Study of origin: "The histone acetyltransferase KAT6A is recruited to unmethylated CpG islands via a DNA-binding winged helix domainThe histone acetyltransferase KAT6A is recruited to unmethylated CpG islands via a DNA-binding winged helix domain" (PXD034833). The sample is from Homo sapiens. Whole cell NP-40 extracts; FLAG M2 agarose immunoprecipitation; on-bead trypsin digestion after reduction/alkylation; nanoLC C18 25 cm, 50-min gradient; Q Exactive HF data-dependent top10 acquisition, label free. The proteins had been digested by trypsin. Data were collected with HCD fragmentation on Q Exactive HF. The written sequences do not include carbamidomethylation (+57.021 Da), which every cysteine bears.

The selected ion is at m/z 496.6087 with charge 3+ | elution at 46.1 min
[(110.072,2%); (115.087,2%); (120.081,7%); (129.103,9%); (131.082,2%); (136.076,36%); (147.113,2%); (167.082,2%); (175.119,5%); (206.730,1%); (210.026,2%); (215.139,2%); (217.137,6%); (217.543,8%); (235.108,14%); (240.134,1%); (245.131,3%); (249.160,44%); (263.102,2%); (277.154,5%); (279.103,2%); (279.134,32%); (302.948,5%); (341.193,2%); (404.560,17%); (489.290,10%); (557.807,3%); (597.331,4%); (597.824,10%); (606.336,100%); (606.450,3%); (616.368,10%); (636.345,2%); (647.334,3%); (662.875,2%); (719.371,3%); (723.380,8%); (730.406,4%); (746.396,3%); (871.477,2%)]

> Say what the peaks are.
- 175.119: y1
- 489.290: y3
- 871.477: y7
- 557.807: y9(2+)
- 606.336: y10(2+)
- 404.560: y10(3+)
- 662.875: y11(2+)
- 277.154: b2
- 597.331: y10-H2O(2+)
- 597.824: y10-NH3(2+)
- 249.160: a2
- 341.193: PSR internal
- 136.076: imm(Y)

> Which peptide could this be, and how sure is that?
#1 YIPSRGPLDKWR, 99%